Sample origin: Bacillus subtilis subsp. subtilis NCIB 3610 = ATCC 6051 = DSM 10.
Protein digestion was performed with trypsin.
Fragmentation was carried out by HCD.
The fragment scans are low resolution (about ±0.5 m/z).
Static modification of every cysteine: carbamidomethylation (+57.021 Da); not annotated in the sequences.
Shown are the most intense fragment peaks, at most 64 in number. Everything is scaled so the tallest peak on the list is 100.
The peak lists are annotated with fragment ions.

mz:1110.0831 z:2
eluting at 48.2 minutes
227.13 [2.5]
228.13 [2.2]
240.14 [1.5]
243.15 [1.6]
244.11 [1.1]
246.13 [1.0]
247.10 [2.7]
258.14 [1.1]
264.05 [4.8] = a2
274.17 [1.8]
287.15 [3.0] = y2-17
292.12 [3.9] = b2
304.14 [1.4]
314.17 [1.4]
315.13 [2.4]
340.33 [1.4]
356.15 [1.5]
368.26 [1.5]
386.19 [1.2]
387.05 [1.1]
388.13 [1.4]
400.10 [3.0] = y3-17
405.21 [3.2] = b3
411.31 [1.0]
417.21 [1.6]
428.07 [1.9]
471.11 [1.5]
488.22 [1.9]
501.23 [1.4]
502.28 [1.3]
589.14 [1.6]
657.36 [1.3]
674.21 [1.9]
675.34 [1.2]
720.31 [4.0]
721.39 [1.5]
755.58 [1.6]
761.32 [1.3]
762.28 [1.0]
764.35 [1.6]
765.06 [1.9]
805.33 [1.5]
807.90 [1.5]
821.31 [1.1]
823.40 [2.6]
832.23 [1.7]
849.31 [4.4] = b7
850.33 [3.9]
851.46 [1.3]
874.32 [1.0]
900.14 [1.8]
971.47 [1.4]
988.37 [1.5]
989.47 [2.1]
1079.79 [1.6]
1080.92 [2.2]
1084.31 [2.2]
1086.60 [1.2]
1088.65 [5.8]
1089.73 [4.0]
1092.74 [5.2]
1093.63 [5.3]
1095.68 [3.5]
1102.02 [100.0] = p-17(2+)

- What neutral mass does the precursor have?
  Using (m/z − 1.00728) × 2, the mass is 2218.152 Da.

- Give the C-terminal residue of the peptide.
  The residue is arginine (R).

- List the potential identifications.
  * QYLNSSRPTAINLSWALER | near certain, 99%

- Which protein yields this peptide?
  Methylthioribose-1-phosphate isomerase (mtnA, O31662), residues 88 to 106.

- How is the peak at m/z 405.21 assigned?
  It is b3 at m/z 405.21: the first 3 residues (QYL), charge 1+.

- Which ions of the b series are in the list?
  b2, b3 and b7.

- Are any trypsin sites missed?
  No.